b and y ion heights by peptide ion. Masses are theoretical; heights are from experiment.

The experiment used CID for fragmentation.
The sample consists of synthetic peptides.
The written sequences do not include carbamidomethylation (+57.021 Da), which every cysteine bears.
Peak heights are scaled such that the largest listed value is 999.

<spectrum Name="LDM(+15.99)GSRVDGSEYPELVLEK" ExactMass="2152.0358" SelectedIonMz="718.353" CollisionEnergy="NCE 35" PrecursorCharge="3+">
<Mz>1326.563 1263.647 1163.500 1119.593 1034.457 1020.483 1003.972 990.551 962.970 947.425 939.451 890.404 889.452 882.909 860.941 833.375 827.487 817.425 776.833 775.377 730.435 676.308 663.785 632.327 601.392 582.253 517.732 495.779 488.308 445.705 414.247 389.239 376.154 229.118</Mz>
<I>110 30 150 40 30 120 30 230 250 20 20 80 180 80 30 50 999 20 20 20 60 20 410 60 50 230 30 210 50 40 360 60 20 10</I>
<label>"b12" "y11" "b11" "y9" "b10" "y18^2" "b18^2" "y8" "y17^2" "b9" "b17^2" "b8" "y16^2" "b16^2" "y15^2" "b15^2" "y7" "y14^2" "b14^2" "b7" "y6" "b6" "b12^2" "y11^2" "y5" "b11^2" "b10^2" "y8^2" "y4" "b8^2" "y7^2" "y3" "b3" "b2"</label>
</spectrum>

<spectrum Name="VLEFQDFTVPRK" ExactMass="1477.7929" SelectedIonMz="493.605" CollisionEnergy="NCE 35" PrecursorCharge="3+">
<Mz>690.370 633.828 569.306 374.229 342.202 213.160</Mz>
<I>130 999 130 10 10 70</I>
<label>"y11^2" "y10^2" "y9^2" "y6^2" "b3" "b2"</label>
</spectrum>

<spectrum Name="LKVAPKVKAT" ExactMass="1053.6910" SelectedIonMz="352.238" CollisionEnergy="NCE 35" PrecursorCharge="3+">
<Mz>714.451 643.414 546.361 509.345 471.311 468.324 432.805 418.266 412.292 407.263 357.729 341.255 322.211 319.198 273.684 255.176 242.186 209.637 191.103 171.131 121.597 120.066</Mz>
<I>30 140 20 20 579 130 40 150 110 999 70 180 340 100 679 10 130 20 20 60 10 70</I>
<label>"y7" "y6" "y5" "b5" "y9^2" "b9^2" "b8^2" "y4" "b4" "y8^2" "y7^2" "b3" "y6^2" "y3" "y5^2" "b5^2" "b2" "y4^2" "y2" "b3^2" "b2^2" "y1"</label>
</spectrum>

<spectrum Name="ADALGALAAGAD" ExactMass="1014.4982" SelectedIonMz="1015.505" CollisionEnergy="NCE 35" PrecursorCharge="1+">
<Mz>944.468 882.468 829.441 811.431 758.404 754.409 683.372 645.320 612.335 588.299 517.262 499.251 428.214 371.193</Mz>
<I>40 999 40 430 50 529 290 40 150 20 40 40 20 10</I>
<label>"y11" "b11" "y10" "b10" "y9" "b9" "b8" "y8" "b7" "y7" "y6" "b6" "b5" "b4"</label>
</spectrum>

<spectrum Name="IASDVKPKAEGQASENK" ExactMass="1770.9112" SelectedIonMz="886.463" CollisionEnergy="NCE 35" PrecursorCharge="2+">
<Mz>1511.770 1385.738 1382.727 1295.695 1286.670 1224.658 1158.575 1096.600 1061.522 1039.578 933.427 910.536 862.390 839.499 829.921 813.410 794.402 756.389 750.886 733.348 711.404 693.373 676.326 643.839 614.351 579.791 548.267 486.256 477.230 387.187 261.156</Mz>
<I>60 40 20 70 180 70 999 10 40 120 120 30 70 50 60 180 200 20 40 160 20 400 10 70 50 50 60 150 40 60 30</I>
<label>"b15" "y13" "b14" "b13" "y12" "b12" "y11" "b11" "y10" "b10" "y9" "b9" "y8" "b8" "y16^2" "b16^2" "y15^2" "b15^2" "y14^2" "y7" "b7" "y13^2" "y6" "y12^2" "b6" "y11^2" "y5" "b5" "y4" "b4" "y2"</label>
</spectrum>

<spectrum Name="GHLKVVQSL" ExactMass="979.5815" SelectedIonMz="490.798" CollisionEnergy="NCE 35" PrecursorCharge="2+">
<Mz>849.494 786.508 762.462 673.424 634.404 545.329 535.335 462.287 446.261 436.267 425.251 393.758 381.735 347.193 317.705 308.172 219.134 195.088</Mz>
<I>123 876 859 491 526 70 228 999 140 88 841 140 315 210 35 368 491 579</I>
<label>"b8" "y7" "b7" "y6" "b6" "y5" "b5" "y8^2" "y4" "b4" "b8^2" "y7^2" "b7^2" "y3" "b6^2" "b3" "y2" "b2"</label>
</spectrum>

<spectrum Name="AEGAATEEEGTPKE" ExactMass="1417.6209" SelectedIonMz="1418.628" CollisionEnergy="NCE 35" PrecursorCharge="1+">
<Mz>1347.591 1271.575 1218.548 1161.527 1143.480 1090.490 1046.427 1019.453 945.380 918.405 888.358 789.362 759.316 660.320 630.273 531.277 474.256</Mz>
<I>20 150 999 80 20 200 430 280 200 160 180 390 30 300 70 90 10</I>
<label>"y13" "b13" "y12" "y11" "b12" "y10" "b11" "y9" "b10" "y8" "b9" "y7" "b8" "y6" "b7" "y5" "y4"</label>
</spectrum>

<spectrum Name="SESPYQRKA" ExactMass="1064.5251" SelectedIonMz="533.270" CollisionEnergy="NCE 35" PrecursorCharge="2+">
<Mz>849.458 848.390 762.426 665.373 564.230 502.310 489.754 488.746 425.233 401.167 381.716 374.251 333.190 304.114 218.150 217.082</Mz>
<I>120 40 270 40 20 90 40 350 999 20 240 40 60 60 20 70</I>
<label>"y7" "b7" "y6" "y5" "b5" "y4" "y8^2" "b8^2" "y7^2" "b4" "y6^2" "y3" "y5^2" "b3" "y2" "b2"</label>
</spectrum>

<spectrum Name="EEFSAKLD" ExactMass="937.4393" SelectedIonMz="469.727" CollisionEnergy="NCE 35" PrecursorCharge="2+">
<Mz>805.409 692.325 680.361 564.230 533.293 446.261 406.161 403.208 375.224 340.684 259.092 247.129 134.045</Mz>
<I>30 30 250 20 330 300 30 60 999 350 80 110 40</I>
<label>"b7" "b6" "y6" "b5" "y5" "y4" "b3" "b7^2" "y3" "y6^2" "b2" "y2" "y1"</label>
</spectrum>

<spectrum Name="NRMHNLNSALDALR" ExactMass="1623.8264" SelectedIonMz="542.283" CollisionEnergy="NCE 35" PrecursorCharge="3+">
<Mz>1086.590 972.547 880.421 859.463 766.378 755.899 745.420 725.865 677.848 669.323 658.388 653.294 633.804 612.328 587.351 576.291 519.749 486.777 484.230 474.267 440.714 430.235 402.192 383.693 373.214 359.240 327.150 294.179 288.203 271.151 270.129 175.119</Mz>
<I>24 71 12 552 82 35 494 59 35 118 353 153 270 59 599 106 235 35 388 400 799 24 71 599 24 270 999 24 24 71 94 47</I>
<label>"y10" "y9" "b7" "y8" "b6" "y13^2" "y7" "b13^2" "y12^2" "b12^2" "y6" "b5" "b11^2" "y11^2" "y5" "b10^2" "b9^2" "y9^2" "b8^2" "y4" "b7^2" "y8^2" "b3" "b6^2" "y7^2" "y3" "b5^2" "y5^2" "y2" "b2" "b4^2" "y1"</label>
</spectrum>

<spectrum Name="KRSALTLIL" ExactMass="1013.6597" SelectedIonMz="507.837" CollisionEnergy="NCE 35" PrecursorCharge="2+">
<Mz>886.572 883.572 770.488 657.404 556.357 459.318 443.790 443.272 442.290 385.748 372.235 329.206 285.203 245.186</Mz>
<I>10 70 440 80 130 20 20 559 999 490 130 30 30 110</I>
<label>"y8" "b8" "b7" "b6" "b5" "y4" "y8^2" "b4" "b8^2" "b7^2" "b3" "b6^2" "b2" "y2"</label>
</spectrum>

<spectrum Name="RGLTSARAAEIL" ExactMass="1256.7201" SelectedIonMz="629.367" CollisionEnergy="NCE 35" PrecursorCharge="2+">
<Mz>1101.626 1044.605 931.521 884.506 830.473 743.441 742.432 672.404 586.331 563.820 551.317 522.806 516.303 515.294 507.278 442.757 428.262 407.238 372.224 371.720 245.186</Mz>
<I>160 50 40 10 30 20 10 20 80 460 50 30 150 30 999 50 50 40 30 100 30</I>
<label>"y11" "y10" "y9" "b9" "y8" "y7" "b7" "y6" "b6" "b11^2" "y11^2" "y10^2" "y5" "b5" "b10^2" "b9^2" "b4" "b8^2" "y7^2" "b7^2" "y2"</label>
</spectrum>

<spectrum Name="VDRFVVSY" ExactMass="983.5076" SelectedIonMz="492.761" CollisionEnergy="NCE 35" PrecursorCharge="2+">
<Mz>803.441 770.420 716.409 617.341 614.318 518.272 402.224 371.204 368.182 269.113 182.081</Mz>
<I>460 30 999 320 20 20 70 30 160 729 330</I>
<label>"b7" "y6" "b6" "b5" "y5" "b4" "b7^2" "b3" "y3" "y2" "y1"</label>
</spectrum>

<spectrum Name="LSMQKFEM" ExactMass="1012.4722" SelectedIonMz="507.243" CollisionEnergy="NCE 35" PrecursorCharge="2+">
<Mz>900.395 864.428 813.363 735.386 682.323 588.317 554.264 460.222 450.701 432.718 426.169 407.185 368.197 332.164 294.662 279.101 201.123 150.058</Mz>
<I>310 989 909 310 500 110 320 220 90 370 90 999 30 30 10 120 300 190</I>
<label>"y7" "b7" "y6" "b6" "y5" "b5" "y4" "b4" "y7^2" "b7^2" "y3" "y6^2" "b6^2" "b3" "b5^2" "y2" "b2" "y1"</label>
</spectrum>